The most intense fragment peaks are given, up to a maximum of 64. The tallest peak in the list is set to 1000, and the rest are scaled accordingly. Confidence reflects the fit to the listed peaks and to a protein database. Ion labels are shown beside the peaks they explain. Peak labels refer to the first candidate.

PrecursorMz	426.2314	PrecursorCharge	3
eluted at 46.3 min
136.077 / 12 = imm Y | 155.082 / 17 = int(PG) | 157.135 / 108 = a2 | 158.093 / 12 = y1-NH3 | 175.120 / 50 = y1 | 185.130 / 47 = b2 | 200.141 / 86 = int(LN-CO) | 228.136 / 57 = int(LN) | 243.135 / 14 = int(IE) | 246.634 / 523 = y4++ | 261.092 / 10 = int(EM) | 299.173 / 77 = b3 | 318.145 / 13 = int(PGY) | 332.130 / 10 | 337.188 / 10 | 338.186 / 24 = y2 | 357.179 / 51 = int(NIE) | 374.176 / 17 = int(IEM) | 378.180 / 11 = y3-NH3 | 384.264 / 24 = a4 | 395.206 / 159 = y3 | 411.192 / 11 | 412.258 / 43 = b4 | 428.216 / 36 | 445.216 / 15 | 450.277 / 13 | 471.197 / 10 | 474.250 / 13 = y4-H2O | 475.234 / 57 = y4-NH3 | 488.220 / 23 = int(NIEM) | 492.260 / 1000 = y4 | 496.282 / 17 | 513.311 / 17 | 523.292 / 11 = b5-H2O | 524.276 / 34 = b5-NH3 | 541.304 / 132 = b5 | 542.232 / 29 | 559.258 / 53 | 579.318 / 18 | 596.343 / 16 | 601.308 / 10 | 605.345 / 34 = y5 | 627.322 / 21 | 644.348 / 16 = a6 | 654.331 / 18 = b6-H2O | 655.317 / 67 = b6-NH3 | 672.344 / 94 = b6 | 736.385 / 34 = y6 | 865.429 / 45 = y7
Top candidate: ALNIEMLPGYR
Estimated confidence: 99%
Runners-up: none
Monoisotopic mass: 1275.6645 Da | Share of listed intensity explained: 91% | Species: Homo sapiens | Order not fixed by the main ion series: A1-L2

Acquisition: In terms of species, the sample is from Homo sapiens. Peptides were generated by digestion with trypsin. Frag. method: HCD.